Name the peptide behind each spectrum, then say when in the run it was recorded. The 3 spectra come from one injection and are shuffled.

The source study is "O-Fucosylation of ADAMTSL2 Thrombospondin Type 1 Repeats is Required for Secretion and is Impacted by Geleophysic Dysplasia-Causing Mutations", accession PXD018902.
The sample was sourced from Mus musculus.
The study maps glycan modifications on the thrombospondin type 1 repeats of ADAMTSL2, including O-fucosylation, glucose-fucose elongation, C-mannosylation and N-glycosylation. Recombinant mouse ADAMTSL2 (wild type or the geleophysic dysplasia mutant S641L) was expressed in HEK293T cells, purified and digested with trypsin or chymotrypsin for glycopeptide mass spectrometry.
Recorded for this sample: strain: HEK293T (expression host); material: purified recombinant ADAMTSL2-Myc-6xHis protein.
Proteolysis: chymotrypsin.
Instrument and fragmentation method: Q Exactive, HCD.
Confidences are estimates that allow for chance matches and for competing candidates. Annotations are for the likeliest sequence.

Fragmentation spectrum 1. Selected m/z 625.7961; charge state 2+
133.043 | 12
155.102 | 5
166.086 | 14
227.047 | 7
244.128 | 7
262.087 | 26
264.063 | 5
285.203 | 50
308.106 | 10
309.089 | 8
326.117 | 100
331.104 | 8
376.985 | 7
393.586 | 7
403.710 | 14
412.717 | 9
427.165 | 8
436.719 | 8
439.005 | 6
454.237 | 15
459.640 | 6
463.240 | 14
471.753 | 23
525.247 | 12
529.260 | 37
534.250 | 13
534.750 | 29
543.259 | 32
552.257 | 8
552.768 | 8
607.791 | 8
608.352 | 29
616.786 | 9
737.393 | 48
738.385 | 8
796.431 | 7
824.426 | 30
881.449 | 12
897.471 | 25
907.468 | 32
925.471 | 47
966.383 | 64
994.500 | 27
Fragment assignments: {"166.086": "y1", "326.117": "y2", "427.165": "y3", "966.383": "y8", "285.203": "b2", "608.352": "b5", "737.393": "b6", "824.426": "b7", "412.717": "b7^2+", "925.471": "b8", "463.240": "b8^2+", "543.259": "b9^2+", "308.106": "y2-18", "403.710": "b7-18^2+", "907.468": "b8-18", "454.237": "b8-18^2+", "534.250": "b9-18^2+", "796.431": "a7", "616.786": "p-18^2+", "262.087": "internal TC(cam)", "133.043": "imm. C(cam)"}
Rank 1: RKPPEESTC(cam)F - 99%
Retention time: 12.8 min

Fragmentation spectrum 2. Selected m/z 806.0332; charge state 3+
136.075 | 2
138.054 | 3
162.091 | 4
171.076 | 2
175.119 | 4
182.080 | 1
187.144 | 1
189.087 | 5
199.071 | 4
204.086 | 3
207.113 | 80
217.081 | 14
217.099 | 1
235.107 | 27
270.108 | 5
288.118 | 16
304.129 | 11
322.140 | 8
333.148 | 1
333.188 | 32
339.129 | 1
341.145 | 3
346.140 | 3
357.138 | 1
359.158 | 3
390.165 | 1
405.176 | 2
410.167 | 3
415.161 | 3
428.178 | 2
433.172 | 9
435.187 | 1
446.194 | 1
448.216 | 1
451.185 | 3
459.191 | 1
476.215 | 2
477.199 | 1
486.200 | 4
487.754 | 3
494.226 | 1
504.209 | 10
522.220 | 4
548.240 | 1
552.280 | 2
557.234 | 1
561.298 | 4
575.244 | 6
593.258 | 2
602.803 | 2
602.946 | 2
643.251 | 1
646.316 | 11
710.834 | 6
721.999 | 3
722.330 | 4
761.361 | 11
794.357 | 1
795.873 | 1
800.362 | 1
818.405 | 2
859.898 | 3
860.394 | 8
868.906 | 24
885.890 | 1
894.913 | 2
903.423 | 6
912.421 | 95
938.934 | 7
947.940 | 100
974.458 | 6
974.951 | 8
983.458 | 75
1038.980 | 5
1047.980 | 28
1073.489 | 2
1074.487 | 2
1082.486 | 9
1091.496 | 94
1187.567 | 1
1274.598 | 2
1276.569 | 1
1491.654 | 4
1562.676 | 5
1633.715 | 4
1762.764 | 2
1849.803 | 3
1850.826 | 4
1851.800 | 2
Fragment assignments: {"175.119": "y1", "333.188": "y3", "448.216": "y4", "561.298": "y5", "818.405": "y7", "487.754": "y8^2+", "552.280": "y9^2+", "602.803": "y10^2+", "646.316": "y11^2+", "710.834": "y12^2+", "761.361": "y13^2+", "868.906": "y15^2+", "912.421": "y16^2+", "947.940": "y17^2+", "983.458": "y18^2+", "1047.980": "y19^2+", "1091.496": "y20^2+", "235.107": "b2", "322.140": "b3", "451.185": "b4", "522.220": "b5", "593.258": "b6", "1187.567": "y10-17", "1274.598": "y11-17", "795.873": "y14-18^2+", "859.898": "y15-18^2+", "860.394": "y15-17^2+", "903.423": "y16-18^2+", "938.934": "y17-18^2+", "974.458": "y18-18^2+", "974.951": "y18-17^2+", "1038.980": "y19-18^2+", "1082.486": "y20-18^2+", "217.099": "b2-18", "304.129": "b3-18", "433.172": "b4-18", "504.209": "b5-18", "575.244": "b6-18", "207.113": "a2", "494.226": "a5", "800.362": "p-17^3+", "171.076": "internal ST-18", "189.087": "internal ST", "199.071": "internal SE-18", "217.081": "internal SE", "270.108": "internal SEA-18", "288.118": "internal SEA", "359.158": "internal SEAA", "435.187": "internal FSEA"}
Rank 1: SFSEAASQSTESTERQELDSAR - 99%
Retention time: 17.3 min

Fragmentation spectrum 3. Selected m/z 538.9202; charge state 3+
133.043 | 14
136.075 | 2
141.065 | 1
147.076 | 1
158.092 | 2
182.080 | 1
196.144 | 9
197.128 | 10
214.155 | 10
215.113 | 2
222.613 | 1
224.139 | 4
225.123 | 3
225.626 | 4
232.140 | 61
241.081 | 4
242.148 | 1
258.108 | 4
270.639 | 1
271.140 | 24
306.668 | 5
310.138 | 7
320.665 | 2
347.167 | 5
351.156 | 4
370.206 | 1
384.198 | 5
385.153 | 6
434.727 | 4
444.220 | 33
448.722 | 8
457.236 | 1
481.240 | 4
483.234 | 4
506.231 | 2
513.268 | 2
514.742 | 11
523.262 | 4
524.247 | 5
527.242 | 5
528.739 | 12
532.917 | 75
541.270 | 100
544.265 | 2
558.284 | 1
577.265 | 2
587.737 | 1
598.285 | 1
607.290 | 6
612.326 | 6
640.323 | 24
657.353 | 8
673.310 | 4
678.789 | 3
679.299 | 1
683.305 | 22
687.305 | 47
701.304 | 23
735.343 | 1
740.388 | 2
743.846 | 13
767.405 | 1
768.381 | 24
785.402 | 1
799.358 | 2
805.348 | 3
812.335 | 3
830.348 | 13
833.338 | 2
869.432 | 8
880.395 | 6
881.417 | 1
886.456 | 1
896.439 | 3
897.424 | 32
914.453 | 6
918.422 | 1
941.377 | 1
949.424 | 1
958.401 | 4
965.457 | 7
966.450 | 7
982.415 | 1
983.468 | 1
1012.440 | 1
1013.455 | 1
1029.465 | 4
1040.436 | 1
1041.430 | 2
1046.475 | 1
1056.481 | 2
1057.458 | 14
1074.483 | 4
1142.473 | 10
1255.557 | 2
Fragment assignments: {"232.140": "y2", "347.167": "y3", "444.220": "y4", "222.613": "y4^2+", "541.270": "y5", "271.140": "y5^2+", "701.304": "y6", "351.156": "y6^2+", "830.348": "y7", "958.401": "y8", "1057.458": "y9", "607.290": "y10^2+", "687.305": "y11^2+", "743.846": "y12^2+", "242.148": "b2", "558.284": "b4", "657.353": "b5", "785.402": "b6", "914.453": "b7", "1074.483": "b8", "158.092": "y1-17", "215.113": "y2-17", "523.262": "y5-18", "524.247": "y5-17", "812.335": "y7-18", "941.377": "y8-17", "1040.436": "y9-17", "598.285": "y10-18^2+", "678.789": "y11-17^2+", "735.343": "y12-17^2+", "224.139": "b2-18", "225.123": "b2-17", "385.153": "b3-17", "270.639": "b4-18^2+", "640.323": "b5-17", "320.665": "b5-17^2+", "767.405": "b6-18", "768.381": "b6-17", "384.198": "b6-18^2+", "896.439": "b7-18", "897.424": "b7-17", "448.722": "b7-18^2+", "1056.481": "b8-18", "528.739": "b8-18^2+", "577.265": "b9-18^2+", "214.155": "a2", "886.456": "a7", "532.917": "p-18^3+", "258.108": "internal QE", "310.138": "internal PPD", "544.265": "internal C(cam)RVQ", "133.043": "imm. C(cam)", "1041.430": "y9-17 M+1"}
Rank 1: QLC(cam)RVQEC(cam)PPDGR - 99%
Retention time: 13.4 min